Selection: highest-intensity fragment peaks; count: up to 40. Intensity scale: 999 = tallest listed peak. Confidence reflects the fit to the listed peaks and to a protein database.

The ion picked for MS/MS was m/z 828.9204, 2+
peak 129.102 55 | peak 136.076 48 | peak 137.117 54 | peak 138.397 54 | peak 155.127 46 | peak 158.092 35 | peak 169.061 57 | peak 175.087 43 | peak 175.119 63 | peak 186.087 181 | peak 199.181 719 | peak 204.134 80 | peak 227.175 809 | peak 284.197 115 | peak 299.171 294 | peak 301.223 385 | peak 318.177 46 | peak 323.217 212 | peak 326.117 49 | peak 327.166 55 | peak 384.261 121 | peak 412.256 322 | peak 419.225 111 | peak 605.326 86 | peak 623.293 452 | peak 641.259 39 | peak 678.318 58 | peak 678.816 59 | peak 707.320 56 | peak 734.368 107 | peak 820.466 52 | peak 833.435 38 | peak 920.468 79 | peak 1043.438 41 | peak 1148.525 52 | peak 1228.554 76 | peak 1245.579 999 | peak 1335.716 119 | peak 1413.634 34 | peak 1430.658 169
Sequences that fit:
1. ILGQPC[Nethylmaleimide]SVESVTNGK (0.99)
Mods: N-ethylmaleimide on C6 | Elemental formula: C70H117N19O25S | Theoretical neutral mass: 1655.8189 Da | Share of listed intensity explained: 81% | Protein match: Inositol-3-phosphate synthase (Inos, O97477) | Residues: 530-544 | Measured neutral mass: 1655.826 Da | Residues whose order the peaks leave open: S10-V11, G14-K15
Assigned peaks:
y1-18: 129.10
int(GQ-28): 158.09
int(GQ): 186.09
a2: 199.18
y2: 204.13
b2: 227.18
b3: 284.20
int(LGQ): 299.17
y3: 318.18
int(PC[Nethylmaleimide]): 326.12
a4: 384.26
b4: 412.26
y4: 419.23
y6: 605.33
y11^2: 623.29
int(PC[Nethylmaleimide]SVE): 641.26
y12-18^2: 678.32
y12-18^2 iso1: 678.82
y13-17^2: 707.32
y7: 734.37
y8: 833.44
y9: 920.47
y10: 1148.53
y11-17: 1228.55
y11: 1245.58
y13-17: 1413.63
y13: 1430.66

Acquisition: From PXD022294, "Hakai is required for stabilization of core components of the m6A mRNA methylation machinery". The origin of the sample is Drosophila melanogaster. Sample details: strain: S2R+; material: cells; silac mix: Hakai knockdown (heavy) vs lacZ control knockdown (light), forward. enzyme=trypsin. The mass spectrometer used was Q Exactive Plus, with HCD as the fragmentation method.